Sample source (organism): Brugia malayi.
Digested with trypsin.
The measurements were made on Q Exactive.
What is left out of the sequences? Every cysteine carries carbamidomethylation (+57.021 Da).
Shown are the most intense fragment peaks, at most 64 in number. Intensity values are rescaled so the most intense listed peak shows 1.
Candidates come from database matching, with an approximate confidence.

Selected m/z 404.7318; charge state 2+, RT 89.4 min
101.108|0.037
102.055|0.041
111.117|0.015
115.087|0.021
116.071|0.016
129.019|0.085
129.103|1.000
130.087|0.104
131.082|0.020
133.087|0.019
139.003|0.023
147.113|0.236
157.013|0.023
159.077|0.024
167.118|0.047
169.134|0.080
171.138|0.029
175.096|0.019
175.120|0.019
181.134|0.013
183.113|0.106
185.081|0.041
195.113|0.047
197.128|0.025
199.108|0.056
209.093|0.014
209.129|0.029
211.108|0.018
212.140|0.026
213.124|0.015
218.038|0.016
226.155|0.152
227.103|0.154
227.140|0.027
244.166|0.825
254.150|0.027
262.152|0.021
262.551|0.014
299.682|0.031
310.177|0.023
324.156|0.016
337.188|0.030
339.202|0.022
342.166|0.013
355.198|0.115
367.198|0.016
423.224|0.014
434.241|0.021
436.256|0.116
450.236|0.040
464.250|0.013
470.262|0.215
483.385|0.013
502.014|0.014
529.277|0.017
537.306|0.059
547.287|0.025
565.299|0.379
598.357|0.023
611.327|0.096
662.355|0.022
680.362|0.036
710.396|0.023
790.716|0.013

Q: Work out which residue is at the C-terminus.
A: K = lysine.

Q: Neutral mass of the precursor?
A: Result 807.449 Da; calc: (m/z − 1.00728) × 2.

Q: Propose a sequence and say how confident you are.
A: (-17.03)-QVKPEPK
Assignment confidence: 0.99

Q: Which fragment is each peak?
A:
* 101.108 = K immonium
* 102.055 = E immonium
* 129.103 = y1-H2O
* 130.087 = y1-NH3
* 147.113 = y1
* 183.113 = a2
* 199.108 = internal PE-CO
* 209.093 = internal PE-H2O
* 211.108 = b2
* 226.155 = y2-H2O
* 227.103 = internal PE
* 227.140 = y2-NH3
* 244.166 = y2
* 299.682 = y5 2+
* 324.156 = internal PEP
* 339.202 = b3
* 355.198 = y3-H2O
* 436.256 = b4
* 470.262 = y4
* 537.306 = a5
* 547.287 = b5-H2O
* 565.299 = b5
* 598.357 = y5
* 662.355 = b6

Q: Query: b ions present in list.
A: b2, b3, b4, b5 and b6.